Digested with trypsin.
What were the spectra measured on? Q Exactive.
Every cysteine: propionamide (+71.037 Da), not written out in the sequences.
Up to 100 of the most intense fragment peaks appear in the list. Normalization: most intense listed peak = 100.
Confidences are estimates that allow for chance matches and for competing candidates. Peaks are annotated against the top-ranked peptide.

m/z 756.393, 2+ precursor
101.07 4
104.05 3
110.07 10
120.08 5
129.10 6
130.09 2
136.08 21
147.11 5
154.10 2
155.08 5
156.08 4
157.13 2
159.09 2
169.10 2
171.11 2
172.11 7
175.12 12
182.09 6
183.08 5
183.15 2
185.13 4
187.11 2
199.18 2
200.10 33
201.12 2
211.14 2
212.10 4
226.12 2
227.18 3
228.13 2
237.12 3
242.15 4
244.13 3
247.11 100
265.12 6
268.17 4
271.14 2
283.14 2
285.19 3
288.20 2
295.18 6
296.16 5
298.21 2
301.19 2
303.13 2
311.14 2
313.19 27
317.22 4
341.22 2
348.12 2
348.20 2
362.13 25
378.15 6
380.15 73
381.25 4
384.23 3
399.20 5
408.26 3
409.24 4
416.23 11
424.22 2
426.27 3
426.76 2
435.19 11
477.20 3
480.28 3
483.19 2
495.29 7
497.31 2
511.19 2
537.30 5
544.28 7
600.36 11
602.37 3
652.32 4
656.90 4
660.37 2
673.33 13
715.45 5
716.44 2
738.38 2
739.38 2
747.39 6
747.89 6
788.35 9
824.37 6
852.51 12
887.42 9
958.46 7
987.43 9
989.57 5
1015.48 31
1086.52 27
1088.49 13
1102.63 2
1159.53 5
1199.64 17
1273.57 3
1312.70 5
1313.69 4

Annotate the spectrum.
b2 = 200.10; y11 = 1015.48; y12 = 1086.52; b3 = 313.19; y7 = 673.33; y1 = 175.12; y4 = 416.23; y8 = 788.35; y9 = 887.42; a2 = 172.11; y6 = 544.28; y10 = 958.46; b3-H2O = 295.18; parent-NH3++ = 747.89; b2-H2O = 182.09; parent-H2O++ = 747.39; b2-NH3 = 183.08; b3-NH3 = 296.16; y4-NH3 = 399.20; b6-NH3 = 537.30; b4-NH3 = 409.24; a1 = 101.07; internal-LAG = 242.15; b4-H2O = 408.26; b4 = 426.27; a3 = 285.19; b5-NH3 = 480.28; internal-GAV = 228.13; internal-GAP = 226.12; internal-ALL = 298.21; internal-GAPG = 283.14; b5 = 497.31

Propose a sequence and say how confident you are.
1. QALLAGAVDEGAPGSR	secure, 99%

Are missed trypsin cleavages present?
Count: 0.

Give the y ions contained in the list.
y1, y4, y6, y7, y8, y9, y10, y11 and y12.